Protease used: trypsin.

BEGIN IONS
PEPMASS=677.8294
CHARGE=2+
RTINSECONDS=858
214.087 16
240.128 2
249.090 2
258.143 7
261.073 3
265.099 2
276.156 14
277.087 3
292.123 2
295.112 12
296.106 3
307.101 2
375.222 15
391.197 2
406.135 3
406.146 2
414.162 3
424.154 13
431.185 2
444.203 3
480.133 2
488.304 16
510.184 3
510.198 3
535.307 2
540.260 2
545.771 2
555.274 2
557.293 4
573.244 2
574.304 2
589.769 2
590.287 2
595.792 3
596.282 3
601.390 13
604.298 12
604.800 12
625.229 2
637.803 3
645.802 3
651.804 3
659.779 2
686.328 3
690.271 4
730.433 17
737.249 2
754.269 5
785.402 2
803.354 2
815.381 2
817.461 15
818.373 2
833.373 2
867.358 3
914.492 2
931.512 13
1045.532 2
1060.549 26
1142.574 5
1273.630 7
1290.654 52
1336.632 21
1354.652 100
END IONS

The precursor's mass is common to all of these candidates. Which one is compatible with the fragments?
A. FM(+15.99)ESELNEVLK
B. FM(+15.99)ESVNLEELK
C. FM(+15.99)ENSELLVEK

C, that is, FM(+15.99)ENSELLVEK.

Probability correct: 0.99
Ion assignments: 258.143 (y2-H2O); 276.156 (y2); 295.112 (b2); 375.222 (y3); 406.146 (b3-H2O); 424.154 (b3); 488.304 (y4); 595.792 (y10-NH3^2+); 601.390 (y5); 604.298 (y10^2+); 604.800 (y10^2+ M+1); 625.229 (b5); 690.271 (b6-CH4SO); 730.433 (y6); 737.249 (b6-NH3); 754.269 (b6); 803.354 (b7-CH4SO); 817.461 (y7); 867.358 (b7); 914.492 (y8-NH3); 931.512 (y8); 1060.549 (y9); 1354.652 (parent)